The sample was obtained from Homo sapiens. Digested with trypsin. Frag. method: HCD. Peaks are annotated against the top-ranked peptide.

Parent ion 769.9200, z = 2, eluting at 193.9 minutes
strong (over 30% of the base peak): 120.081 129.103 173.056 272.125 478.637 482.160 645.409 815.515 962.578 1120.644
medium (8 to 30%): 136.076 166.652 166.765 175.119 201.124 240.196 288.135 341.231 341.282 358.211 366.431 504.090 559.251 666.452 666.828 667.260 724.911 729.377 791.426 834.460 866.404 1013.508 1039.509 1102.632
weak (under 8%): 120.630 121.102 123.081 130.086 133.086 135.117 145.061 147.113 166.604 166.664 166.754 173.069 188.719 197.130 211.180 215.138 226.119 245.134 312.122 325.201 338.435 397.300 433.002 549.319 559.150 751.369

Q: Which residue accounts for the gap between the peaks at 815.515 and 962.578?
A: Measured gap 147.063 versus residue mass 147.068: a match to phenylalanine (F).

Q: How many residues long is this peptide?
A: Length: 13 residues.

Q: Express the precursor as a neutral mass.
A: That works out to 1537.825 Da: (m/z − 1.00728) × 2.

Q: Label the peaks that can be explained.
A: 120.081 is immonium F, 145.061 is a1, 173.056 is b1, 175.119 is y1, 272.125 is b2, 358.211 is IPF internal, 559.251 is b5-H2O, 645.409 is y5, 815.515 is y7, 962.578 is y8, 1102.632 is y10-H2O, 1120.644 is y10

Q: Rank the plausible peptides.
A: (carb)-EVFGTFGIPFLLR (confident, 99%)

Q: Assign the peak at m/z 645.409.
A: Identity of m/z 645.409: y5 - the last 5 residues (PFLLR), charge 1+.

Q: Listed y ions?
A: y1, y5, y7, y8 and y10.

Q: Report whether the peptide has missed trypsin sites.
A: Count: 0.

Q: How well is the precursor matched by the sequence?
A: The theoretical value, m/z 769.9219, yields a relative error of -2.5 ppm.